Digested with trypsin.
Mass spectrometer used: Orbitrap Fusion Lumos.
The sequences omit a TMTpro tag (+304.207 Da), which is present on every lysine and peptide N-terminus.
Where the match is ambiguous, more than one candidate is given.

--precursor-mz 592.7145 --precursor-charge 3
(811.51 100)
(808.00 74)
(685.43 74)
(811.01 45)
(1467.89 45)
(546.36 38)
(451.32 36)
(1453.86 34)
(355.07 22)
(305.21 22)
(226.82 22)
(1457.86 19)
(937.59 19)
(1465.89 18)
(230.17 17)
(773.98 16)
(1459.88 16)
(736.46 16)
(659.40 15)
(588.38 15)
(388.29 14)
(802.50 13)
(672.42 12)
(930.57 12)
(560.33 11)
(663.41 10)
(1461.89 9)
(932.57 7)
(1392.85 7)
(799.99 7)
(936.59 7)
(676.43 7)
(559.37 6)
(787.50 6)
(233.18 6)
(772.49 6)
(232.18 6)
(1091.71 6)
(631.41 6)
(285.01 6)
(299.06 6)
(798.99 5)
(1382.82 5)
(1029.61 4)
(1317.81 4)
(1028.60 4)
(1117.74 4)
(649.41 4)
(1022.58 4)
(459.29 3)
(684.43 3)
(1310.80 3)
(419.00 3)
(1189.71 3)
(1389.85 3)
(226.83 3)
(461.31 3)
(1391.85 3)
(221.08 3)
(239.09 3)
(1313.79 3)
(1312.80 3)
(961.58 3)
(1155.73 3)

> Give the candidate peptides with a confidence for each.
PGTVKPHK (prob. 99%)

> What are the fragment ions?
y(1) +K 451.32
y(2) +H 588.38
y(3) +P 685.43
y(4) +K 1117.74
y(4)^2+ 559.37
b(2) +PG 459.29
b(3) +T 560.33
b(4) +V 659.40
b(5) +K 1091.71
b(5)^2+ 546.36
b(7)^2+ +PH 663.41
a(4) 631.41
cleaved tag 305.21

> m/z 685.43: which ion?
At m/z 685.43: y(3), corresponding to the last 3 residues (PHK), charge 1+.

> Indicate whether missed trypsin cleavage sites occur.
No missed cleavages.

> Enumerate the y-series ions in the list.
y1, y2, y3 and y4.

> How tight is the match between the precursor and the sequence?
The deviation from the calculated m/z of 592.7153 is -1.3 ppm.